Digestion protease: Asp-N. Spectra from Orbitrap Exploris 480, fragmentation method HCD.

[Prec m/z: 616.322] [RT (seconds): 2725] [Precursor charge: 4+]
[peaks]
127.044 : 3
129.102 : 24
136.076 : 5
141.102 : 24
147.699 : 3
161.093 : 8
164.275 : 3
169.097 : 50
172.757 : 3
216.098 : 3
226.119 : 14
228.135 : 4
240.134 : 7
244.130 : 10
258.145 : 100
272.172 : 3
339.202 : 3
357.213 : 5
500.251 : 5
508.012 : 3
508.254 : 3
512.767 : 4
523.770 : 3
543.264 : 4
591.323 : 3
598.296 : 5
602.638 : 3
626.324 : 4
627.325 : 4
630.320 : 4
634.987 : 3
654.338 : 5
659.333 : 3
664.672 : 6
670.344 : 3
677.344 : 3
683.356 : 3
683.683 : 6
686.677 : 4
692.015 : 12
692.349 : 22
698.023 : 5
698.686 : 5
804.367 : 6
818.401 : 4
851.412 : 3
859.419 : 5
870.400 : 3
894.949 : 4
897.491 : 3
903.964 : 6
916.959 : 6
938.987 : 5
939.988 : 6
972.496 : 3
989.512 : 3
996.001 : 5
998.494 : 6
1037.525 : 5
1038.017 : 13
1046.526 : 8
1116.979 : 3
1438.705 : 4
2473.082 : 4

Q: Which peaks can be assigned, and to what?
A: 161.093 y2 +AA | 258.145 y3 +P | 664.672 y19³⁺ | 244.130 b2 +DK | 357.213 b3 +I | 870.400 b7 | 998.494 b8 +K | 543.264 b9²⁺ +S | 1438.705 b12 +PQQ | 602.638 b16³⁺ | 938.987 b17²⁺ +A | 626.324 b17³⁺ | 996.001 b18²⁺ +N | 1046.526 b19²⁺ +T | 698.023 b19³⁺ | 240.134 y3-H2O | 226.119 b2-H2O | 339.202 b3-H2O | 859.419 b15-NH3²⁺ | 894.949 b16-NH3²⁺ | 1037.525 b19-H2O²⁺ | 1038.017 b19-NH3²⁺ | 141.102 PA-CO internal | 169.097 PA internal | 216.098 NT internal | 228.135 IN internal

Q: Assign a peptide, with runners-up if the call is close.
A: DKINMMHKSPQQKPAAANTIPAA
ID confidence: 99%

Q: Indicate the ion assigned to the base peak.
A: The peak at m/z 258.145 belongs to y3, i.e. the last 3 residues (PAA), charge 1+.

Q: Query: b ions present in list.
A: b2, b3, b7, b8, b9, b12, b16, b17, b18 and b19.

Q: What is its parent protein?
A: Coatomer subunit beta (LOC113506617, A0A7E5WWN3), residues 936 to 958.